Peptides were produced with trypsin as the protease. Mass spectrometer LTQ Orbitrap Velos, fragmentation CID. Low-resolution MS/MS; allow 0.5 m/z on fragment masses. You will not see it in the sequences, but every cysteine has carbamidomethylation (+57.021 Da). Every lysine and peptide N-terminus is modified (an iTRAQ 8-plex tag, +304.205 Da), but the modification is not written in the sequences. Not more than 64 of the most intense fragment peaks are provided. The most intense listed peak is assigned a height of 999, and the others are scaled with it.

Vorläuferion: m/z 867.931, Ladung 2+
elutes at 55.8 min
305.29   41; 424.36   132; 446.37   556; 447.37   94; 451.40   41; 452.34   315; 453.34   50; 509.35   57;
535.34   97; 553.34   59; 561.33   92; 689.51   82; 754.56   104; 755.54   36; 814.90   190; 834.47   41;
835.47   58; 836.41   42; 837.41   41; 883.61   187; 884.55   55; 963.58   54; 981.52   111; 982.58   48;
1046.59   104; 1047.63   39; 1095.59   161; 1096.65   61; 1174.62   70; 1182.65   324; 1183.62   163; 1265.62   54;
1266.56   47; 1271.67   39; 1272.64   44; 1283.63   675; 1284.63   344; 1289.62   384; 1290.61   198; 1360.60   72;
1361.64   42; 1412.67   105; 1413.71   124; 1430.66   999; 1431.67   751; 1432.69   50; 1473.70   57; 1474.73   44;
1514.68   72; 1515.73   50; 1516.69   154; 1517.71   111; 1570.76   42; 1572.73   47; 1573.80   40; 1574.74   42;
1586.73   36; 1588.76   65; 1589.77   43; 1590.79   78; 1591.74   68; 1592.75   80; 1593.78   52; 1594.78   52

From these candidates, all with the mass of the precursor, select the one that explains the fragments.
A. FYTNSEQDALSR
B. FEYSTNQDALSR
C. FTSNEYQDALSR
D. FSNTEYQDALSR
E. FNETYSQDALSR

FTSNEYQDALSR, option C.

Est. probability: 99%
Peak assignments: y11 1283.63; y4 446.37; b8 1289.62; y11 M+1 1284.63; y10 1182.65; b1 452.34; b8 M+1 1290.61; b5 883.61; y10 M+1 1183.62; y9 1095.59; a1 424.36; y8 981.52; b4 754.56; b6 1046.59; b2-H2O 535.34; y4 M+1 447.37; y5 561.33; y6 689.51; b9 1360.60; b7 1174.62; y9 M+1 1096.65; b2 553.34; y7-NH3 835.47; b10 1473.70; b5 M+1 884.55; y8-H2O 963.58; y11-H2O 1265.62; b1 M+1 453.34; y8 M+1 982.58; b10 M+1 1474.73; b8-NH3 1272.64; b9 M+1 1361.64; y7-H2O 834.47; b6 M+1 1047.63; b8-H2O 1271.67; b4 M+1 755.54